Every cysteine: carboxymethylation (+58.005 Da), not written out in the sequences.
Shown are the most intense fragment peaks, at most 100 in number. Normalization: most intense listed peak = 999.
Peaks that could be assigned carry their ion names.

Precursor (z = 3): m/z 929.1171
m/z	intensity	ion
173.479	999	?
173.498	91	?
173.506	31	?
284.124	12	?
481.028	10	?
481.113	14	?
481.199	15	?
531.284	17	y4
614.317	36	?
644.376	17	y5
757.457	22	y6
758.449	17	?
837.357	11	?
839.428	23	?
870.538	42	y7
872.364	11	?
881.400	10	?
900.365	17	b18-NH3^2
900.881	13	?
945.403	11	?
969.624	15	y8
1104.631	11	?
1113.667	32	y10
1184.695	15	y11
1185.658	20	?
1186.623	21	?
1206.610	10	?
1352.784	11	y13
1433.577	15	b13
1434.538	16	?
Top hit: DCVGPEVEKACADPAAGSVILLENLR, good
Formula: C117H193N31O43S2
Precursor error: -0.5 ppm
Bond coverage: 8 of 25
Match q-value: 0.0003
Precursor neutral mass: 2784.329 Da
Residues the ladder does not order: D1-D13, P14-A15, G17-S18, E23-R26

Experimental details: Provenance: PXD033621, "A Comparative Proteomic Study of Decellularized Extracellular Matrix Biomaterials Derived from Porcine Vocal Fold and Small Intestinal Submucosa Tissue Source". Derived from Sus scrofa. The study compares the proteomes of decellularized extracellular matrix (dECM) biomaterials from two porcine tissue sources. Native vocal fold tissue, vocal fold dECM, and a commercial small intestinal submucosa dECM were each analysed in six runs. The sample: material: vocal fold; treatment: native (not decellularized). Digestion: trypsin. The spectra were recorded on Orbitrap Fusion.